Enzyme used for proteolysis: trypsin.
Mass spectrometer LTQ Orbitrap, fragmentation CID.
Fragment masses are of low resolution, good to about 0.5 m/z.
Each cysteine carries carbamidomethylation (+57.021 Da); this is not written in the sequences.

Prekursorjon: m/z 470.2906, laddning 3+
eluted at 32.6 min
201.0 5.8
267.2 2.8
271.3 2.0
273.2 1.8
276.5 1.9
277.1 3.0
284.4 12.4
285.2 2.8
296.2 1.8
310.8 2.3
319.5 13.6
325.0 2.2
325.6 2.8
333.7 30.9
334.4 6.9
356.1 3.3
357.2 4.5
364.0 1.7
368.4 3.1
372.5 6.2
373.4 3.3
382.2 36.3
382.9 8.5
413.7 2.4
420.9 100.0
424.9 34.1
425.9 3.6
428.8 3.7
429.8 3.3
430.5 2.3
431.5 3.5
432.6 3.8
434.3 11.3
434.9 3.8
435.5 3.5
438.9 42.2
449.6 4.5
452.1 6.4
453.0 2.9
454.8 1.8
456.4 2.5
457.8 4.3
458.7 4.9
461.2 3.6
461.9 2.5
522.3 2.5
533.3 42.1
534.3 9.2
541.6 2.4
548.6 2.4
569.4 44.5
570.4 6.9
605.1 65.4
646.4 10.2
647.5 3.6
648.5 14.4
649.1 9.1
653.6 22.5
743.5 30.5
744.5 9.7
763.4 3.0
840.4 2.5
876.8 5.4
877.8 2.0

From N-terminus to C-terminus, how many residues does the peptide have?
The peptide is 13 residues long.

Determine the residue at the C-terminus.
Lysine, i.e. K.

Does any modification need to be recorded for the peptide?
No modification to report.

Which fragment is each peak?
319.5 [y3], 434.3 [y4], 533.3 [y5], 646.4 [y6], 743.5 [y7], 840.4 [y8], 420.9 [y8(2+)], 548.6 [y10(2+)], 605.1 [y11(2+)], 201.0 [b2], 569.4 [b5], 333.7 [b6(2+)], 382.2 [b7(2+)], 438.9 [b8(2+)], 648.5 [y12(2+) or b6-H2O], 534.3 [y5 iso1], 570.4 [b5 iso1], 647.5 [y6 iso1], 744.5 [y7 iso1]

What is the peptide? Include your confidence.
LSLRVPPIVDATK - very high

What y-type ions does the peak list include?
y3, y4, y5, y6, y7, y8, y10 and y11.

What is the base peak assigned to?
The signal at m/z 420.9 is annotated y8(2+): the last 8 residues (PPIVDATK), charge 2+.